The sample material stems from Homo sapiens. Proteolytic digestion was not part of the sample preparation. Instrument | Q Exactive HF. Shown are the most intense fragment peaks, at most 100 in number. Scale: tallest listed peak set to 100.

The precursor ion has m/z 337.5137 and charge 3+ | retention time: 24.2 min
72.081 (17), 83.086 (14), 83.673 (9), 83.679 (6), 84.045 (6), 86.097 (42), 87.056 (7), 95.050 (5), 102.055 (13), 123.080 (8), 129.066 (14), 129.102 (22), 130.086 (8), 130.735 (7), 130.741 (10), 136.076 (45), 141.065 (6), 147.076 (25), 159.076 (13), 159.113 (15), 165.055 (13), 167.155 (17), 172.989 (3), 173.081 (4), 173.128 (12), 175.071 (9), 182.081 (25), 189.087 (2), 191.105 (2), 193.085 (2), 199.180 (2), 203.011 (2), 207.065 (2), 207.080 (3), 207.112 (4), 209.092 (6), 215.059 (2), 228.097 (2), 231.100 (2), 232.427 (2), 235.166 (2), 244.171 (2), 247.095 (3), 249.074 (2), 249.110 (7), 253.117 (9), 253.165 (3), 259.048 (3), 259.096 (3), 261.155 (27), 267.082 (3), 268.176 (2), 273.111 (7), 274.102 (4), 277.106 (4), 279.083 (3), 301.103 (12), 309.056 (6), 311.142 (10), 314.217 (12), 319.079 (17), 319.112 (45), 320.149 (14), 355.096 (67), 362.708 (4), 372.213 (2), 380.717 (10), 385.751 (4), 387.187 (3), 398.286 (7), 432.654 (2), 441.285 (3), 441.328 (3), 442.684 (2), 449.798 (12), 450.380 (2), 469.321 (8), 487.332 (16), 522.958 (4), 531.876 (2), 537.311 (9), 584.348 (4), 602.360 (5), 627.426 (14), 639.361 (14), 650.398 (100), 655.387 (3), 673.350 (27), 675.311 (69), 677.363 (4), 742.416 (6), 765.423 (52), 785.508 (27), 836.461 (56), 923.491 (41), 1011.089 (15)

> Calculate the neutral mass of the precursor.
The calculation (m/z − 1.00728) × 3 returns 1009.519 Da.

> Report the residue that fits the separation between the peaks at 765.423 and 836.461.
The interval measures 71.038 and matches alanine (A), residue mass 71.037.

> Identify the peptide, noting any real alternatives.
{"SSADIRKAY": "99%"}

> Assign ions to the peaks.
mz,ion
86.097,Imm-L/I
136.076,Imm-Y
147.076,a2
175.071,b2
182.081,y1
228.097,b3-18
253.117,y2
274.102,internal SAD
387.187,internal SADI
398.286,internal IRK
469.321,internal IRKA
537.311,y4
650.398,y5
765.423,y6
836.461,y7
923.491,y8

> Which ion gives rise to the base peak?
The identity of the m/z 650.398 peak is y5: the last 5 residues (IRKAY), charge 1+.